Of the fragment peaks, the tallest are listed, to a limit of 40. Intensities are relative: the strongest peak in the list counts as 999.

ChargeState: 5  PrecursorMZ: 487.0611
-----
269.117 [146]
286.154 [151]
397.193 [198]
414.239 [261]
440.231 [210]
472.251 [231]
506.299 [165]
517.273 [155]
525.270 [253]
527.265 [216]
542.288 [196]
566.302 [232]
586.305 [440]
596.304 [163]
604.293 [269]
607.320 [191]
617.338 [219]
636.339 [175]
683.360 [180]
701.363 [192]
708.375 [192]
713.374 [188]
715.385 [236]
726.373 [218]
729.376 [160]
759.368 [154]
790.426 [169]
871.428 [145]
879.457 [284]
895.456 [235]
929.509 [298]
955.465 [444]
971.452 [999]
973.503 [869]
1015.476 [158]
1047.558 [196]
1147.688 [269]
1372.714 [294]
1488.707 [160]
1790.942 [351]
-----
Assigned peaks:
604.293: y5
879.457: y7 +FK
440.231: y7²⁺
726.373: y12²⁺
790.426: y13²⁺ +K
636.339: y16³⁺ +VEV
525.270: b6
472.251: y4-NH3
895.456: y15-H2O²⁺
607.320: b7-NH3
269.117: int(PGGG)
Best candidate: KPGGGQVEVKSEKLDFKDRVQS [tentative]
Observed mass: 2430.269 Da

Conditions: Organism: Rattus norvegicus. Released neuropeptides captured on C18 microbeads placed on striatal slices, eluted and analysed by nanoLC-nanoESI-TIMS-MS/MS on a Bruker timsTOF Pro 2. Sample details: material: striatal slice releasate; extract: C18 microbead capture. Measurement was carried out with no protease digestion. These spectra were measured on timsTOF Pro 2.